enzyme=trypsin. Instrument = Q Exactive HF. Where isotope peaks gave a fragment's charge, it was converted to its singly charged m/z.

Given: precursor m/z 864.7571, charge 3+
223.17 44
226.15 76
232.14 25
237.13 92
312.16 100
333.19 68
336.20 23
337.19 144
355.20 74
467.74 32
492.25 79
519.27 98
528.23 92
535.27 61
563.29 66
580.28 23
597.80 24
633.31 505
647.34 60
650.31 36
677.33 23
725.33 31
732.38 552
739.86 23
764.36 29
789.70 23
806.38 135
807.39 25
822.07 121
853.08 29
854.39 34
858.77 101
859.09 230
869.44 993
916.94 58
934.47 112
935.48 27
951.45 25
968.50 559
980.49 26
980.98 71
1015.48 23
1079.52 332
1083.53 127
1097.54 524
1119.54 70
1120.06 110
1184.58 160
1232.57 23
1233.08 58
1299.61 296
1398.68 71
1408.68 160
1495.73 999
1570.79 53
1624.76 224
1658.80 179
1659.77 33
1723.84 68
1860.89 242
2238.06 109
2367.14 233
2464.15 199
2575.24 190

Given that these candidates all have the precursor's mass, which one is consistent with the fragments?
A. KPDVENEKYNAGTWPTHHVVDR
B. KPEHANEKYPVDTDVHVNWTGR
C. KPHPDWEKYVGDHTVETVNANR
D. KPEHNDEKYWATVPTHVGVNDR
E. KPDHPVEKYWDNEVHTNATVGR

It's B: KPEHANEKYPVDTDVHVNWTGR. Looking at matched b and y ions, we get 4 for A, 35 for B, 4 for C, 8 for D and 5 for E.

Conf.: 0.99
Marked peaks: b2 226.15; y2 232.14; internal VH 237.13; internal PVD 312.16; y3 333.19; internal VHV 336.20; b3-H2O 337.19; b3 355.20; b8++ 467.74; b4 492.25; y4 519.27; internal PVDTD 528.23; b5 563.29; b10++ 597.80; y5 633.31; b11++ 647.34; y11++ 650.31; b6 677.33; y6 732.38; y13-NH3++ 739.86; b7 806.38; prec-NH3+++ 859.09; y7 869.44; b8 934.47; y8 968.50; b17++ 980.49; y17++ 1015.48; b9-H2O 1079.52; y9 1083.53; b9 1097.54; y19++ 1119.54; y10 1184.58; y21++ 1232.57; y21++ iso1 1233.08; y11 1299.61; y12 1398.68; b12 1408.68; y13 1495.73; b14 1624.76; y14 1658.80; b15 1723.84; b16 1860.89; y19 2238.06; y21 2464.15